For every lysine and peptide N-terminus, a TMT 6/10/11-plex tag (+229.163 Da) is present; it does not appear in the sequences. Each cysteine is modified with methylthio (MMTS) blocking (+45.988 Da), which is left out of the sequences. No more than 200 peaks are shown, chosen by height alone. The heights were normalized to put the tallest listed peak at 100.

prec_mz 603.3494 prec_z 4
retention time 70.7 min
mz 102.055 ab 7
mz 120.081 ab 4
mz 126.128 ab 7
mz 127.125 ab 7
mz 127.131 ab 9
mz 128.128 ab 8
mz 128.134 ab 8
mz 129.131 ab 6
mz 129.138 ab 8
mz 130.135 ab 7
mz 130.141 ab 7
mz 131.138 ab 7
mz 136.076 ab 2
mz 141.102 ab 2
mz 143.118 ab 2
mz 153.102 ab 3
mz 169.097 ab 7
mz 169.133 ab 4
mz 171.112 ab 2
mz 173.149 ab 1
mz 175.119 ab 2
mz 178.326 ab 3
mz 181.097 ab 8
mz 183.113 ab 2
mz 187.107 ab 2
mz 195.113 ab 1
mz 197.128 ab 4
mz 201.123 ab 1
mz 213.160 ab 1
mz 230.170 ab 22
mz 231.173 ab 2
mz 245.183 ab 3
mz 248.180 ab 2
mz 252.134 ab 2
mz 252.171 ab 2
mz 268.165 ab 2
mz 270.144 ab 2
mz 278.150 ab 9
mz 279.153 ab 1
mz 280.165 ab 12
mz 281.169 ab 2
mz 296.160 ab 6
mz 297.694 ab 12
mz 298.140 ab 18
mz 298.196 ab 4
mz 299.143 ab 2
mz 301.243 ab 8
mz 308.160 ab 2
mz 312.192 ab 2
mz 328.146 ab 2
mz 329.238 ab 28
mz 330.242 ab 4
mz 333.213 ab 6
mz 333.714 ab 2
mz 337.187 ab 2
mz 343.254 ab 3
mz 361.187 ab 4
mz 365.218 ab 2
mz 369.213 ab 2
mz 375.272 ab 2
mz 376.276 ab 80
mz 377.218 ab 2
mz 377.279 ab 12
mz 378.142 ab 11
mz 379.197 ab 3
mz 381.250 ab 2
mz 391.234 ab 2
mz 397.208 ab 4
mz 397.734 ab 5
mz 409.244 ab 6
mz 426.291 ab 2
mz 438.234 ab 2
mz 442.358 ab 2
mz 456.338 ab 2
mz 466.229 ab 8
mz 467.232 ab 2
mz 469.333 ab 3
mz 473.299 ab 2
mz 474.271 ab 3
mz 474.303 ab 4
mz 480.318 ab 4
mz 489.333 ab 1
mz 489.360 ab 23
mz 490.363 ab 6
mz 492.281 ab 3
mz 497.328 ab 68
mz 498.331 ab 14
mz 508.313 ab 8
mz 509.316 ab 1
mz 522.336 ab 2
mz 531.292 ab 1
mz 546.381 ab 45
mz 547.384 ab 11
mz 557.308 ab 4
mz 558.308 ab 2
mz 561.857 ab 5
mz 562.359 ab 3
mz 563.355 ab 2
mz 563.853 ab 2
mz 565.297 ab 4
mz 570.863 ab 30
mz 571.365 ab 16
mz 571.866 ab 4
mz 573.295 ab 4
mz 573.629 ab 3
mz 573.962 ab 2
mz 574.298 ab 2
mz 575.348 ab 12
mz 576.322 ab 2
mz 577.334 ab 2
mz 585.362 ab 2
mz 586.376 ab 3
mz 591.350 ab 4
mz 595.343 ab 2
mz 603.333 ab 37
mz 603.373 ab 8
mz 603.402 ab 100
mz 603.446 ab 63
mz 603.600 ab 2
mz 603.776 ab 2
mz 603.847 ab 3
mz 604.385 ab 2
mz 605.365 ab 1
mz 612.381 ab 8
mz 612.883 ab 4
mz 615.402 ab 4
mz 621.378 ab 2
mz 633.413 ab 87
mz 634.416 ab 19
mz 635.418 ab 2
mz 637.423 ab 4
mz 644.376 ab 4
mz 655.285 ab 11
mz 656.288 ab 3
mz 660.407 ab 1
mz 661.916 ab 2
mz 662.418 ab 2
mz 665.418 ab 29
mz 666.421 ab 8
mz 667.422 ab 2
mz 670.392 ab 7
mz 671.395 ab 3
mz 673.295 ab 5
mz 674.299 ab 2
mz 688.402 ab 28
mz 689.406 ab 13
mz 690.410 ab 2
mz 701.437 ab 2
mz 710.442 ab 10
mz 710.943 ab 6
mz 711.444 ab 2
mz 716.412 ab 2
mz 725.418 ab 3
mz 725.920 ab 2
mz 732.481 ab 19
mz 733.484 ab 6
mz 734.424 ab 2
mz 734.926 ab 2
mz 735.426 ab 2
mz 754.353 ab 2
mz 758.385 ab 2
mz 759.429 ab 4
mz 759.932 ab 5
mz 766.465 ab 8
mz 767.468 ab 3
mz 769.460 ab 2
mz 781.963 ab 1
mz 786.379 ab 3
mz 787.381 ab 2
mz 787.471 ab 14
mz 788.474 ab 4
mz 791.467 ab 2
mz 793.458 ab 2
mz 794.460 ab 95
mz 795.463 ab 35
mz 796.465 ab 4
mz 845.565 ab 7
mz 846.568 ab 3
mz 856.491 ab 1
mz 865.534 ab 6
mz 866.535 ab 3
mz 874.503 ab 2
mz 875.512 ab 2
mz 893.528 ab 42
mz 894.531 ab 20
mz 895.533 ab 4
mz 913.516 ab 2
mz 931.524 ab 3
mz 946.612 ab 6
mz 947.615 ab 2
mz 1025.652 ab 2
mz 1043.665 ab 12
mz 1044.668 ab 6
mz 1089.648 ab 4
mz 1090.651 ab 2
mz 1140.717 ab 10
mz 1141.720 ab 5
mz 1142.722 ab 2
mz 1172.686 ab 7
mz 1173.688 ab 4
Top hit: VPAPAEVPVT[Phospho]PPTLVSGLK - 0.99
Calculated monoisotopic mass: 2409.3690 Da; Mass error: -0.2 ppm; Share of listed intensity explained: 68%; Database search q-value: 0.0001; Source protein: Titin (Ttn, A2ASS6); Measured neutral mass: 2409.368 Da
Fragment annotation: [(376.28, "y1+"), (489.36, "y2+"), (245.18, "y2++"), (546.38, "y3+"), (633.41, "y4+"), (732.48, "y5+"), (845.57, "y6+"), (946.61, "y7+"), (1043.67, "y8+"), (522.34, "y8++"), (1140.72, "y9+"), (570.86, "y9++"), (759.43, "y12++"), (329.24, "b1+"), (426.29, "b2+"), (497.33, "b3+"), (665.42, "b5+"), (794.46, "b6+"), (893.53, "b7+"), (1089.65, "b9+"), (615.40, "y4-H2O+"), (1025.65, "y8-H2O+"), (561.86, "y9-H2O++"), (612.38, "y10-H3PO4++"), (661.92, "y11-H3PO4++"), (710.44, "y12-H3PO4++"), (1172.69, "b10-H3PO4+"), (301.24, "a1+"), (469.33, "a3+"), (637.42, "a5+"), (766.47, "a6+"), (865.53, "a7+"), (141.10, "int. PA-CO"), (143.12, "int. GL-CO"), (169.10, "int. PA"), (169.13, "int. VP-CO"), (171.11, "int. GL"), (187.11, "int. VS"), (195.11, "int. PP"), (197.13, "int. VP"), (213.16, "int. LV"), (278.15, "int. PPT-H2O"), (296.16, "int. PPT"), (298.14, "int. PAE"), (312.19, "int. PTL"), (337.19, "int. PAPA"), (378.14, "int. PVT[Phospho]"), (397.21, "int. PAEV"), (409.24, "int. PPTL"), (466.23, "int. PAPAE"), (508.31, "int. PPTLV"), (565.30, "int. PAPAEV"), (595.34, "int. PPTLVS"), (673.30, "int. PVT[Phospho]PPT"), (102.06, "imm. E"), (230.17, "whole tag"), (126.13, "reporter"), (127.13, "reporter"), (127.13, "reporter"), (128.13, "reporter"), (128.13, "reporter"), (129.13, "reporter"), (129.14, "reporter"), (130.14, "reporter"), (130.14, "reporter"), (131.14, "reporter"), (231.17, "whole tag M+1"), (279.15, "int. PPT-H2O M+1"), (299.14, "int. PAE M+1"), (330.24, "b1+ M+1"), (377.28, "y1+ M+1"), (467.23, "int. PAPAE M+1"), (490.36, "y2+ M+1"), (498.33, "b3+ M+1"), (509.32, "int. PPTLV M+1"), (547.38, "y3+ M+1"), (562.36, "y9-H2O++ M+1"), (571.37, "y9++ M+1"), (571.87, "y9++ M+2"), (612.88, "y10-H3PO4++ M+1"), (634.42, "y4+ M+1"), (635.42, "y4+ M+2"), (662.42, "y11-H3PO4++ M+1"), (666.42, "b5+ M+1"), (667.42, "b5+ M+2"), (674.30, "int. PVT[Phospho]PPT M+1"), (710.94, "y12-H3PO4++ M+1"), (711.44, "y12-H3PO4++ M+2"), (733.48, "y5+ M+1"), (759.93, "y12++ M+1"), (767.47, "a6+ M+1"), (795.46, "b6+ M+1"), (796.47, "b6+ M+2"), (846.57, "y6+ M+1"), (866.54, "a7+ M+1"), (894.53, "b7+ M+1"), (895.53, "b7+ M+2"), (947.62, "y7+ M+1"), (1044.67, "y8+ M+1"), (1090.65, "b9+ M+1"), (1141.72, "y9+ M+1"), (1142.72, "y9+ M+2"), (1173.69, "b10-H3PO4+ M+1")]

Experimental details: Sample: Mus musculus. Experimental condition: strain: C57BL/6J; material: quadriceps muscle; extract: TiO2 phosphopeptide enrichment (acetyl-lysine flow-through); sex: male; mixed groups: young, aged, aged + Corylin, pooled reference. Cleaved with trypsin. MS used: Orbitrap Fusion Lumos.